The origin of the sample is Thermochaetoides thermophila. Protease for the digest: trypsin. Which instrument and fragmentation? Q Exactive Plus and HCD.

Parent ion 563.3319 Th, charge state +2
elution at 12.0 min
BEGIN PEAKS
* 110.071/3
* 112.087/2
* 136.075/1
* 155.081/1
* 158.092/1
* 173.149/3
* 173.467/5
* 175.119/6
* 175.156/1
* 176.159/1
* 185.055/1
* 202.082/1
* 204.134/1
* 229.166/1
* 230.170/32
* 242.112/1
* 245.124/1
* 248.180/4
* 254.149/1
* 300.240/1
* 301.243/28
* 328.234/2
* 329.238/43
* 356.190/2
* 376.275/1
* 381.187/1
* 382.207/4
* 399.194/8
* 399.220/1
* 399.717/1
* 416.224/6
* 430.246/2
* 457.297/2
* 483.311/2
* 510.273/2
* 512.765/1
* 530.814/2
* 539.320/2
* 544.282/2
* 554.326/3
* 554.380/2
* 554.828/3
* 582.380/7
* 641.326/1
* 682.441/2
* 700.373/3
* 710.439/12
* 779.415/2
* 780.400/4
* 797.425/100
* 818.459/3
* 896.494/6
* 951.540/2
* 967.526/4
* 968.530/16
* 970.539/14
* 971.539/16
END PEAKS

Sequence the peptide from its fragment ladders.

The 2+ precursor ion, m/z 563.3319, has neutral mass 1124.649 Da.

y series (read from the C-terminus; start 19.018, water plus a proton):
y1 175.119: +156.101 = R
y? 416.224: +241.105 = residues not identified by this step
y? 544.282: +128.058 = Q
y? 700.373: +156.091 = possibly R, or G + V
y? 797.425: +97.052 = P
MH+ exceeds the last y ion by 328.23, corresponding to V with the terminal +229.16

The b ions, taken from the N-terminus, build up from a proton (1.007):
b1 329.238: +328.231 = V with the terminal +229.16
b3 483.311: +154.073 = possibly G + P
b4 582.380: +99.069 = V
b5 710.439: +128.059 = Q
b? 951.540: +241.101 = residues not identified by this step
Final b -> MH+ less water: 156.11 = R

The complement of y 700.373 lies 57.02 from b 483.311: G

The steps fix (tmt)-VPGVQ{241.101}R, where a mass stands for residues that they leave open.

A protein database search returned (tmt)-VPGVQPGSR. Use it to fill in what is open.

241.101 = PGS (calculated 241.106)
Calculated mass 1124.650 Da; observed 1124.649 Da.

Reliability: confident
Fragment ions: 112.087 = imm R-NH3, 155.081 = PG internal, 158.092 = y1-NH3, 175.119 = y1, 230.170 = cleaved tag, 242.112 = PGS internal, 245.124 = y2-NH3, 254.149 = PGV internal, 301.243 = a1, 329.238 = b1, 382.207 = PGVQ internal, 399.194 = y4-NH3, 399.220 = y8++, 416.224 = y4, 483.311 = b3, 544.282 = y5, 554.326 = parent-H2O++, 554.828 = parent-H2O++ iso1, 582.380 = b4, 682.441 = a5, 700.373 = y7, 710.439 = b5, 779.415 = y8-H2O, 780.400 = y8-NH3, 797.425 = y8, 951.540 = b8